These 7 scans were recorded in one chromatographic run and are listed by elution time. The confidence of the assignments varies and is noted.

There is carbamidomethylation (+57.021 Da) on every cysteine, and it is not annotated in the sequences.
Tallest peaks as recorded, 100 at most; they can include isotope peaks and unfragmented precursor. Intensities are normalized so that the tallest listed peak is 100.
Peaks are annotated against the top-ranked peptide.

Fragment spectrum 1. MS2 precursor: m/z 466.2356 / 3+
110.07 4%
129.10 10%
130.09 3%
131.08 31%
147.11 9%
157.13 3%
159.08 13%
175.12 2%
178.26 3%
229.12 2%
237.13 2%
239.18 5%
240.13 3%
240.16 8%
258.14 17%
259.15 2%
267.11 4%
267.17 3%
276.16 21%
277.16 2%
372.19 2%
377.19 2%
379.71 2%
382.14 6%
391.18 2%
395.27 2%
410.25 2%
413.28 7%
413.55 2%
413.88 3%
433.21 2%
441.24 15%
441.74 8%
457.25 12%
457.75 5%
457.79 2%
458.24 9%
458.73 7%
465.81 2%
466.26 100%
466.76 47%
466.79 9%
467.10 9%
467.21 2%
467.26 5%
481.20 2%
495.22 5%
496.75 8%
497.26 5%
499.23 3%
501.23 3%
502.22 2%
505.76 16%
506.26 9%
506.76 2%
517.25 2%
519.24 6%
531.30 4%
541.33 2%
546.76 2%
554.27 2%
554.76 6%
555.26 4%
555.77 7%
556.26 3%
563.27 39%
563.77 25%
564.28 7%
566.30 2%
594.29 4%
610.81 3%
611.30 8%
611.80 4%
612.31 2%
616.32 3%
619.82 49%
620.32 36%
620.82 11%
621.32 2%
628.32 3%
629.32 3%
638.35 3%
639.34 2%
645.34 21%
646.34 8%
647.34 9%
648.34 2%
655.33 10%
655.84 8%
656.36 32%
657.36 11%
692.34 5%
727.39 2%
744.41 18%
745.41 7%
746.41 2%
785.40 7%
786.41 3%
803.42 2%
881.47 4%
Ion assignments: 619.82 y10++, 563.27 y9++, 620.32 y10++ 13C, 131.08 a2+, 563.77 y9++ 13C, 645.34 y5+, 744.41 y6+, 505.76 y8++, 441.24 y7++, 159.08 b2+, 620.82 y10++ 13C2, 655.33 y11++, 129.10 y1-H2O+, 147.11 y1+, 506.26 y8++ 13C, 655.84 y11++ 13C, 611.30 y10-NH3++, 441.74 y7++ 13C, 496.75 y8-H2O++, 646.34 y5+ 13C, 745.41 y6+ 13C, 564.28 y9++ 13C2, 382.14 internal DEH, 554.76 y9-NH3++, 495.22 internal IDEH, 497.26 y8-H2O++ 13C, 110.07 imm H, 611.80 y10-NH3++ 13C, 555.26 y9-NH3++ 13C, 531.30 y4+, 881.47 y7+, 267.11 internal EH, 610.81 y10-H2O++, 130.09 y1-NH3+, 413.88 y10+++ 13C, 628.32 y5-NH3+, 506.76 y8++ 13C2, 554.27 y9-H2O++, 413.55 y10+++, 229.12 internal ID, 621.32 y10++ 13C3, 612.31 y10-NH3++ 13C2, 727.39 y6-NH3+, 481.20 internal DEHV, 237.13 internal HV, 746.41 y6+ 13C2
Top hit: SAIDEHVNNNRK, confident
Calculated monoisotopic mass: 1395.6855 Da | Bond coverage: 9 of 11 | Organism: Saccharomyces cerevisiae | Stretches of unproven order: N9-R11

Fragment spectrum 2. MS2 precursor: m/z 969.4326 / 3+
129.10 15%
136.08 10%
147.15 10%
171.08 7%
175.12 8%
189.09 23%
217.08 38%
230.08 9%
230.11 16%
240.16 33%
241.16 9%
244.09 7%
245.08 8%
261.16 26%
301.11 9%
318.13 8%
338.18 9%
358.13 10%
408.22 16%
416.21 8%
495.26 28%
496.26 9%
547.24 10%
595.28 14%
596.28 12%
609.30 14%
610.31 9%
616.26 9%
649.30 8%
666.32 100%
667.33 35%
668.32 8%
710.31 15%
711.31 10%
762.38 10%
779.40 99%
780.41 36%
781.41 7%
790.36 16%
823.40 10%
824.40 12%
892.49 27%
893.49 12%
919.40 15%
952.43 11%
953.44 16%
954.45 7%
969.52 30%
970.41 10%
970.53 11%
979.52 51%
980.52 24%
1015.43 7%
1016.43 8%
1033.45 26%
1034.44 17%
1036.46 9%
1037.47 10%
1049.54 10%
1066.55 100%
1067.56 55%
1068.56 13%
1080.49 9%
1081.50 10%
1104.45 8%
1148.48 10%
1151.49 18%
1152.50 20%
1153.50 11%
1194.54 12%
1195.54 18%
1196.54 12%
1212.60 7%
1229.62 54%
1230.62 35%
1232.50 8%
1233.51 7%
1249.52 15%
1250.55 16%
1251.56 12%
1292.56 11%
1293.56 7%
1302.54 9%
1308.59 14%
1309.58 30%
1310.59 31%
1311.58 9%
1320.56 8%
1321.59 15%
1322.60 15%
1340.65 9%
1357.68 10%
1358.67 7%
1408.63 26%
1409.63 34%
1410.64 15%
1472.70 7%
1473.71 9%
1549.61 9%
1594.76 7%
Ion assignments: 666.32 y6+, 1066.55 y10+, 779.40 y7+, 1067.56 y10+ 13C, 1229.62 y11+, 979.52 y9+, 217.08 b2+, 780.41 y7+ 13C, 1230.62 y11+ 13C, 667.33 y6+ 13C, 495.26 y4+, 892.49 y8+, 261.16 y2+, 1033.45 b9+, 980.52 y9+ 13C, 189.09 a2+, 1034.44 b9+ 13C, 408.22 y3+, 790.36 b7+, 230.11 internal TQ, 919.40 b8+, 1249.52 b11+, 129.10 y1-H2O+, 609.30 y5+, 1068.56 y10+ 13C2, 893.49 y8+ 13C, 1292.56 a12+, 136.08 imm Y, 1357.68 y12+, 1049.54 y10-NH3+, 547.24 b5+, 762.38 y7-NH3+, 358.13 internal NDQ, 1148.48 b10+, 1302.54 b12-H2O+, 230.08 internal NN(+0.98), 610.31 y5+ 13C, 1473.71 y13+ 13C, 1549.61 b14+, 301.11 internal AND, 1340.65 y12-NH3+, 496.26 y4+ 13C, 1016.43 b9-H2O+ 13C, 1320.56 b12+, 245.08 internal DE, 649.30 y6-NH3+, 1232.50 b11-NH3+, 318.13 b3+, 668.32 y6+ 13C2, 1358.67 y12+ 13C, 1472.70 y13+, 1212.60 y11-NH3+, 1233.51 b11-NH3+ 13C, 1293.56 a12+ 13C, 244.09 internal EN, 1015.43 b9-H2O+, 781.41 y7+ 13C2
Top hit: SETQTKDENN(+0.98)TANDQYSSILGNSFNK, fairly confident
Calculated monoisotopic mass: 2905.2850 Da | Bond coverage: 21 of 25 | Organism: Saccharomyces cerevisiae | Stretches of unproven order: S1-E2, Q4-T5, K6-D7, N25-K26

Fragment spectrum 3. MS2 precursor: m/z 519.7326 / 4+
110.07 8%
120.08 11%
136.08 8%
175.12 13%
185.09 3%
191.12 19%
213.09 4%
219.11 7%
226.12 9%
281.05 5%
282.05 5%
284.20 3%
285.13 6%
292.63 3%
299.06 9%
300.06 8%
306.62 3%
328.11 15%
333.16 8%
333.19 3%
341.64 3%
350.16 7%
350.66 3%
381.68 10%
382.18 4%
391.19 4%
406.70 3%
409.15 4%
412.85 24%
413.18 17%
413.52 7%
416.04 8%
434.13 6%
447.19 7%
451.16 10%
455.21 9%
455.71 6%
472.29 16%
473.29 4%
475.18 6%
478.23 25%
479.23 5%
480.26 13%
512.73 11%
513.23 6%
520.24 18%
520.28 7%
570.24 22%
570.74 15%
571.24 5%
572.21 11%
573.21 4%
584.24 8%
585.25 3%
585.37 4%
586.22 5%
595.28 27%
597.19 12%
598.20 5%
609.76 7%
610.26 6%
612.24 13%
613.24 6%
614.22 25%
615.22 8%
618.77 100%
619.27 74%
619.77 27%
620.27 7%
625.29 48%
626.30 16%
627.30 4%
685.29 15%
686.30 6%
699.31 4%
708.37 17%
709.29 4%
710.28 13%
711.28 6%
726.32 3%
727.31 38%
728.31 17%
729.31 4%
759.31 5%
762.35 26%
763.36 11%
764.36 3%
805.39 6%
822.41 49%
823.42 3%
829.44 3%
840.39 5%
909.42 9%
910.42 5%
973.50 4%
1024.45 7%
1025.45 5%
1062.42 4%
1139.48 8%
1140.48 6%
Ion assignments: 618.77 y10++, 619.27 y10++ 13C, 625.29 y5+, 727.31 b6+, 619.77 y10++ 13C2, 762.35 y6+, 478.23 y4+, 614.22 b5+, 412.85 y10+++, 570.24 y9++, 413.18 y10+++ 13C, 728.31 b6+ 13C, 626.30 y5+ 13C, 328.11 internal PDD, 570.74 y9++ 13C, 710.28 b6-NH3+, 175.12 y1+, 612.24 internal PDDFH, 597.19 b5-NH3+, 120.08 imm F, 763.36 y6+ 13C, 512.73 y8++, 381.68 y6++, 451.16 b4+, 909.42 y7+, 455.21 y7++, 110.07 imm H, 615.22 b5+ 13C, 136.08 imm Y, 1139.48 y9+, 1024.45 y8+, 620.27 y10++ 13C3, 609.76 y10-H2O++, 413.52 y10+++ 13C2, 610.26 y10-H2O++ 13C, 475.18 internal PDDF, 711.28 b6-NH3+ 13C, 513.23 y8++ 13C, 1140.48 y9+ 13C, 434.13 b4-NH3+, 455.71 y7++ 13C, 613.24 internal PDDFH 13C, 285.13 internal FH, 479.23 y4+ 13C, 571.24 y9++ 13C2, 840.39 b7+, 759.31 internal PDDFHF, 586.22 a5+, 1025.45 y8+ 13C, 598.20 b5-NH3+ 13C, 910.42 y7+ 13C, 382.18 y6++ 13C, 391.19 y3+, 699.31 a6+, 213.09 internal PD, 709.29 b6-H2O+, 729.31 b6+ 13C2, 627.30 y5+ 13C2, 764.36 y6+ 13C2, 185.09 internal PD-CO, 726.32 b12++
Top hit: N(-17.03)DTHYLLPDDFHFSTDR, leaning

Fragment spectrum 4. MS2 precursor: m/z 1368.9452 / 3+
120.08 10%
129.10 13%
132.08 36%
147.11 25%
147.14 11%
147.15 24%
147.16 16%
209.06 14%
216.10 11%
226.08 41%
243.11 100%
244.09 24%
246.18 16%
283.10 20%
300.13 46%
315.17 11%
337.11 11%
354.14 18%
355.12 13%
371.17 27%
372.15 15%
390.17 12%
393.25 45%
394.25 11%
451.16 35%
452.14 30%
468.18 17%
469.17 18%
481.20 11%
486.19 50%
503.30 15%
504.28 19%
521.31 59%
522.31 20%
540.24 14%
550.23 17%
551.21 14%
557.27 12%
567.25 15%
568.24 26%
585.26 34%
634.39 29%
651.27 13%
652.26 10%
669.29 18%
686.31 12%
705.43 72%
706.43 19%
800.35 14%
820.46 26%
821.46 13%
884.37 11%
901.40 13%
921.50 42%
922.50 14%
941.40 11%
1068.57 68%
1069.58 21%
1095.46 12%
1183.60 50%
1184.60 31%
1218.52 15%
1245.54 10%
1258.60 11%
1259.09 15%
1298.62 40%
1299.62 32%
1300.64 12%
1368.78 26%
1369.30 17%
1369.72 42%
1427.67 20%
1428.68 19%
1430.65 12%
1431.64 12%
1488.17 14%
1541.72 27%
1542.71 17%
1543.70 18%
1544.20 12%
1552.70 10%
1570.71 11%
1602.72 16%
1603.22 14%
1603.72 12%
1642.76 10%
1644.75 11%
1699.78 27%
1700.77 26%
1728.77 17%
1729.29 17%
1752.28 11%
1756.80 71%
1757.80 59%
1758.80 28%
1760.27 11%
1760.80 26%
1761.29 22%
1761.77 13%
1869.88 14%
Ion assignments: 243.11 b2+, 705.43 y6+, 1756.80 y16+, 1068.57 y9+, 521.31 y4+, 1757.80 y16+ 13C, 486.19 b5+, 1183.60 y10+, 300.13 b3+, 393.25 y3+, 921.50 y8+, 226.08 b2-NH3+, 1298.62 y11+, 585.26 b6+, 1299.62 y11+ 13C, 1184.60 y10+ 13C, 634.39 y5+, 1758.80 y16+ 13C2, 1699.78 y15+, 371.17 b4+, 1541.72 y13+, 568.24 b6-NH3+, 820.46 y7+, 147.11 y1+, 244.09 internal QD, 1069.58 y9+ 13C, 1427.67 y12+, 522.31 y4+ 13C, 283.10 b3-NH3+, 706.43 y6+ 13C, 1428.68 y12+ 13C, 504.28 y4-NH3+, 669.29 b7-NH3+, 469.17 b5-NH3+, 354.14 b4-NH3+, 468.18 b5-H2O+, 1542.71 y13+ 13C, 246.18 y2+, 1602.72 y29++, 1259.09 y22++ 13C, 372.15 internal QGAD, 503.30 y4-H2O+, 567.25 b6-H2O+, 1488.17 y27++, 800.35 b8+, 922.50 y8+ 13C, 1603.22 y29++ 13C, 1869.88 y17+, 821.46 y7+ 13C, 129.10 y1-H2O+, 901.40 b9+, 1603.72 y29++ 13C2, 1430.65 y26++, 390.17 internal LEM(+15.99), 1300.64 y11+ 13C2, 686.31 b7+, 557.27 a6+, 394.25 y3+ 13C, 216.10 internal TN, 1570.71 y29-CH4SO++, 315.17 internal VTN, 884.37 b9-NH3+, 1752.28 y32-NH3++, 1258.60 y22++, 1245.54 b12+, 1642.76 y14+, 120.08 imm F
Top hit: NQGADVTNTTQDN(+0.98)GGDKELEM(+15.99)IGGTNEDDFTDAIQFVK, fairly confident
Calculated monoisotopic mass: 4103.8026 Da | Bond coverage: 28 of 37 | Organism: Saccharomyces cerevisiae | Stretches of unproven order: N1-Q2, T10-Q11, N13-D16, K17-M21

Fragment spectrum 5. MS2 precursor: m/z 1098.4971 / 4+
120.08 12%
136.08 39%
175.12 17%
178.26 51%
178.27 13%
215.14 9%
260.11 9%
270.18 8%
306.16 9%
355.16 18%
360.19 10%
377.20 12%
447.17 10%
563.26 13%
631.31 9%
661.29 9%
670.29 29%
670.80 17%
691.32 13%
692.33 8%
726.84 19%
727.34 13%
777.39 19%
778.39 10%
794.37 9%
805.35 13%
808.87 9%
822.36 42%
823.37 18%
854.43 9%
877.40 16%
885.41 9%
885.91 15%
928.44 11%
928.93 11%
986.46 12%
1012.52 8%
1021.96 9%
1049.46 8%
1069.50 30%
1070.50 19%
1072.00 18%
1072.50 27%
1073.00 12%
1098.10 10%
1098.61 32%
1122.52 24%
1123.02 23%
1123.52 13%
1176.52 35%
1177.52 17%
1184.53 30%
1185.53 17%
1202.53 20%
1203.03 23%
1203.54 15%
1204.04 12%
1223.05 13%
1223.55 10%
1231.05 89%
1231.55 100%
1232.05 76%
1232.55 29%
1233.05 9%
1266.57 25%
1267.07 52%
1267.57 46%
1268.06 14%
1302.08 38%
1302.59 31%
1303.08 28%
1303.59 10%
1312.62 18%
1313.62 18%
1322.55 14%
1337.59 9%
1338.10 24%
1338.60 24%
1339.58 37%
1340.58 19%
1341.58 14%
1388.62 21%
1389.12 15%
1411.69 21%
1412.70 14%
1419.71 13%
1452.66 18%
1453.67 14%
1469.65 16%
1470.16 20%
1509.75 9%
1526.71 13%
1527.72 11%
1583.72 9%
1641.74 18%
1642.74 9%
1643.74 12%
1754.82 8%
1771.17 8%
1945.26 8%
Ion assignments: 1231.55 y22++ 13C, 1231.05 y22++, 1232.05 y22++ 13C2, 1267.07 y23++ 13C, 1267.57 y23++ 13C2, 822.36 b7+, 136.08 imm Y, 1302.08 y24++, 1339.58 b11+, 1176.52 b10+, 1302.59 y24++ 13C, 1069.50 y9+, 1184.53 y10+, 1232.55 y22++ 13C3, 1303.08 y24++ 13C2, 1072.50 y19++ 13C, 1266.57 y23++, 1122.52 y20++, 1338.10 y25++ 13C, 1338.60 y25++ 13C2, 1123.02 y20++ 13C, 1203.03 y21++ 13C, 1411.69 y12+, 1202.53 y21++, 1470.16 y27++ 13C, 1070.50 y9+ 13C, 1340.58 b11+ 13C, 777.39 y7+, 1452.66 b12+, 355.16 internal PEQ, 1312.62 y11+, 823.37 b7+ 13C, 1641.74 y14+, 1313.62 y11+ 13C, 1072.00 y19++, 175.12 y1+, 1177.52 b10+ 13C, 1185.53 y10+ 13C, 1469.65 y27++, 1203.54 y21++ 13C2, 1268.06 y23++ 13C3, 1412.70 y12+ 13C, 1322.55 b11-NH3+, 1341.58 b11+ 13C2, 1453.67 b12+ 13C, 691.32 b6+, 1123.52 y20++ 13C2, 1526.71 y13+, 563.26 b5+, 805.35 b7-NH3+, 1073.00 y19++ 13C2, 120.08 imm F, 1204.04 y21++ 13C3, 377.20 y3+, 1643.74 y14+ 13C2, 928.44 y16++, 1527.72 y13+ 13C, 778.39 y7+ 13C, 447.17 b4-NH3+, 1303.59 y24++ 13C3, 1337.59 y25++, 260.11 b2+, 215.14 internal TI, 794.37 a7+, 1642.74 y14+ 13C, 306.16 y2+, 631.31 internal PEQYI, 692.33 b6+ 13C, 1754.82 y15+
Top hit: QMFGVQMPEQYIYTAAAGCTTADTIDDVKDYEGTLEAMR selected as M+1, confident
Calculated monoisotopic mass: 4388.9586 Da | Bond coverage: 26 of 38 | Organism: Saccharomyces cerevisiae | Stretches of unproven order: Q1-M2, F3-V5, P8-Q10, Y13-T14, T21-D23, Y31-E32, G33-E36

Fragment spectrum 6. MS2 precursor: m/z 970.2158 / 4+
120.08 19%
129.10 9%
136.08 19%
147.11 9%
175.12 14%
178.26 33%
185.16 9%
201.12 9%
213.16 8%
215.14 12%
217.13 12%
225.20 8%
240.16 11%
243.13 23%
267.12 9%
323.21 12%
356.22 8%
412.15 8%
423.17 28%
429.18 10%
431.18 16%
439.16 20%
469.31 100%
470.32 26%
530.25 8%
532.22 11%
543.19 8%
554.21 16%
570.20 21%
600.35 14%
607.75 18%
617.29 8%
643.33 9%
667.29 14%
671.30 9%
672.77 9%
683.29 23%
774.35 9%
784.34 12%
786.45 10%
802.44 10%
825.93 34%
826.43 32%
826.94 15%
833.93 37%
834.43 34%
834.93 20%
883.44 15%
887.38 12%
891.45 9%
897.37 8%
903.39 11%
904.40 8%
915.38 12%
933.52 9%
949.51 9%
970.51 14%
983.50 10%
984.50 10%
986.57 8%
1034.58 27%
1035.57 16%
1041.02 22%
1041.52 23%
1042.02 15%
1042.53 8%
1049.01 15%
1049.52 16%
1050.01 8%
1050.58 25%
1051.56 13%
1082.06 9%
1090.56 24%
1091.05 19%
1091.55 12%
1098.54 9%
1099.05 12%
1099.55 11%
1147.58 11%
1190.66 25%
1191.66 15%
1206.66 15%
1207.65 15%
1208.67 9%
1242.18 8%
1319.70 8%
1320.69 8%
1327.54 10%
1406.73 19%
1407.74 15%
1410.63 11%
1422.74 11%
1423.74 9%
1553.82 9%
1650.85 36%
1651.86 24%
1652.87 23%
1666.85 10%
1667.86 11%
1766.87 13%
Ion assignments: 469.31 y4+, 1650.85 y15+, 825.93 y15++, 826.43 y15++ 13C, 423.17 internal YQM, 1034.58 y9+, 470.32 y4+ 13C, 1190.66 y11+, 1090.56 y20++, 1651.86 y15+ 13C, 243.13 internal EL, 1041.52 y19++ 13C, 683.29 b5+, 1652.87 y15+ 13C2, 1041.02 y19++, 570.20 b4+, 439.16 b3+, 1406.73 y13+, 120.08 imm F, 1091.05 y20++ 13C, 136.08 imm Y, 431.18 internal DSLD, 1035.57 y9+ 13C, 826.94 y15++ 13C2, 883.44 y16++, 1191.66 y11+ 13C, 1042.02 y19++ 13C2, 1407.74 y13+ 13C, 600.35 y5+, 1091.55 y20++ 13C2, 887.38 a7+, 215.14 internal IT, 784.34 b6+, 915.38 b7+, 323.21 internal PPK, 983.50 y18++, 786.45 y7+, 185.16 internal LV-CO, 129.10 y1-H2O+, 147.11 y1+, 933.52 y8+, 1553.82 y14+, 201.12 internal SL, 1319.70 y12+, 897.37 b7-H2O+, 617.29 internal PFSEGV, 213.16 internal LV, 1042.53 y19++ 13C3, 356.22 internal LEL
Top hit: M(+15.99)YQMITMGGNAELELVDSLDPFSEGVTFSVMPPKK, leaning or MYQM(+15.99)ITMGGNAELELVDSLDPFSEGVTFSVMPPKK, doubtful
Organism: Saccharomyces cerevisiae

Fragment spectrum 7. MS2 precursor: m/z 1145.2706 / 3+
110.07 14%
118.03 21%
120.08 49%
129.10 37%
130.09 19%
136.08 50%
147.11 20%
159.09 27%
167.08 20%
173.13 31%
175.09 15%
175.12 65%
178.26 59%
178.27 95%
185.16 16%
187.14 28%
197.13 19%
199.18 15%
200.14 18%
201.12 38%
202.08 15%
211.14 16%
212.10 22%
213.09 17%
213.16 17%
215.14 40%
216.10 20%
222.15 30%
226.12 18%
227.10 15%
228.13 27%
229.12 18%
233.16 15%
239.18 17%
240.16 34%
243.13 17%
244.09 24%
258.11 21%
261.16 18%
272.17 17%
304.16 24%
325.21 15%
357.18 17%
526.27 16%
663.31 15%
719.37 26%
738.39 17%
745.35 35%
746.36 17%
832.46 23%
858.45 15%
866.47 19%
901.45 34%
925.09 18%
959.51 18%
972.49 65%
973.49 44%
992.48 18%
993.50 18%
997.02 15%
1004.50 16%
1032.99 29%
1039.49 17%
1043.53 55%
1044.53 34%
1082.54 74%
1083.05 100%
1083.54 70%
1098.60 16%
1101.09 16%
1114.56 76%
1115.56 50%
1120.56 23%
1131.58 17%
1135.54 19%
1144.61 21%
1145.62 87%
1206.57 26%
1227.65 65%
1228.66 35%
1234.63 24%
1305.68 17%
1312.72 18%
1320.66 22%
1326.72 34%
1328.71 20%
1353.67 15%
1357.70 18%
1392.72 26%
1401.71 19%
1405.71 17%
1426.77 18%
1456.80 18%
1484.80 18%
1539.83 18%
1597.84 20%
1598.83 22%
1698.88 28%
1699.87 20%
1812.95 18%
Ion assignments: 1114.56 y10+, 972.49 y8+, 175.12 y1+, 1227.65 y11+, 1043.53 y9+, 136.08 imm Y, 1115.56 y10+ 13C, 120.08 imm F, 973.49 y8+ 13C, 1228.66 y11+ 13C, 1326.72 y12+, 1044.53 y9+ 13C, 901.45 y7+, 1698.88 y16+, 719.37 b6+, 832.46 b7+, 1598.83 y15+ 13C, 1597.84 y15+, 1328.71 b11-H2O+, 992.48 b8+, 993.50 b8+ 13C, 1357.70 y25++, 272.17 y2+, 738.39 y6+, 110.07 imm H
Top hit: FTNKDIICQIISSTITGDVVLAAAYSHELPR selected as M+1, confident
Calculated monoisotopic mass: 3431.7759 Da | Bond coverage: 14 of 30 | Organism: Saccharomyces cerevisiae | Stretches of unproven order: F1-I6, Q9-I15, G17-V19, S26-L29

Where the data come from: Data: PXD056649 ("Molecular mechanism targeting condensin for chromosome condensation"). The biological material was derived from Saccharomyces cerevisiae. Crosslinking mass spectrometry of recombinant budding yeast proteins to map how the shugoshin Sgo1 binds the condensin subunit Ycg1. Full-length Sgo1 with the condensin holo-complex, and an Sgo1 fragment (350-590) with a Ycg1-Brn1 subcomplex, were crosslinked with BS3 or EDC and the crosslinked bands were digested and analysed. Purified proteins crosslinked with BS3 (or EDC/NHS), resolved by SDS-PAGE, bands reduced, alkylated, digested with GluC plus trypsin or trypsin only; EASY-Spray 50 cm C18 nanoLC, Orbitrap Fusion Lumos, high/high MS and MS2 in Orbitrap. Conditions of this sample: material: recombinant full-length Sgo1 with condensin holo-complex; treatment: BS3 crosslinking; extract: gel band, GluC then trypsin digest. Cleaved with trypsin. Recorded on Orbitrap Fusion Lumos.